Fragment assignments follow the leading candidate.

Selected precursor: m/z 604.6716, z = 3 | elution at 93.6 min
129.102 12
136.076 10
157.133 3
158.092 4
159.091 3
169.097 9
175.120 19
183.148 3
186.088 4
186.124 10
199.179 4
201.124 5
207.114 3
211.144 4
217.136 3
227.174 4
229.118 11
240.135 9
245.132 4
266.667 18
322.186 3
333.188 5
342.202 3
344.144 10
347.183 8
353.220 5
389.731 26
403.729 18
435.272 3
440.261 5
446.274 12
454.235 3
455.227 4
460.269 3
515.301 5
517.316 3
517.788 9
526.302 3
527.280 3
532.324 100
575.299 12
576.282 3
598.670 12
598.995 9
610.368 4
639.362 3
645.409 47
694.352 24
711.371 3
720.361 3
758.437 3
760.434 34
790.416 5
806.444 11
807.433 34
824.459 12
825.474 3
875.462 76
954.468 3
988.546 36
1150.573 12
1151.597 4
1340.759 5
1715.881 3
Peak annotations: 158.092 a(2), 169.097 int(PA), 175.120 y(1), 183.148 int(LP-CO), 186.088 b(2), 186.124 int(GK), 199.179 int(LL-CO), 201.124 int(LD-CO), 211.144 int(LP), 227.174 int(LL), 229.118 int(LD), 240.135 int(PAA), 266.667 y(4)²⁺, 322.186 y(2), 342.202 int(LLD), 344.144 int(LDD), 347.183 b(8)-H2O²⁺, 353.220 int(PAAL), 403.729 b(9)-H2O²⁺, 435.272 y(3), 454.235 b(5)-H2O, 455.227 b(5)-NH3, 460.269 b(10)-H2O²⁺, 515.301 y(4)-NH3, 517.788 b(11)-H2O²⁺, 532.324 y(4), 575.299 b(12)-H2O²⁺, 598.670 parent-H2O³⁺, 598.995 parent-NH3³⁺, 645.409 y(5), 694.352 b(8)-NH3, 711.371 b(8), 760.434 y(6), 806.444 b(9)-H2O, 807.433 b(9)-NH3, 824.459 b(9), 875.462 y(7), 988.546 y(8), 1150.573 b(12)-NH3, 1340.759 y(12)
Suggested sequence: QGTGKPAALLDDLPLFR (99%)
PTMs: none
Elemental formula: C82H134N22O24
Monoisotopic mass: 1810.9941 Da
Mass error: -0.6 ppm
Share of listed intensity explained: 83%
Backbone bonds with an ion: 11 of 16
Organism: Paracoccus denitrificans
Precursor neutral mass: 1810.993 Da

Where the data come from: Organism: Paracoccus denitrificans SD1. The sample: material: cells. Protein digestion was performed with trypsin. Instrument: Orbitrap Exploris 480 (fragmentation by HCD).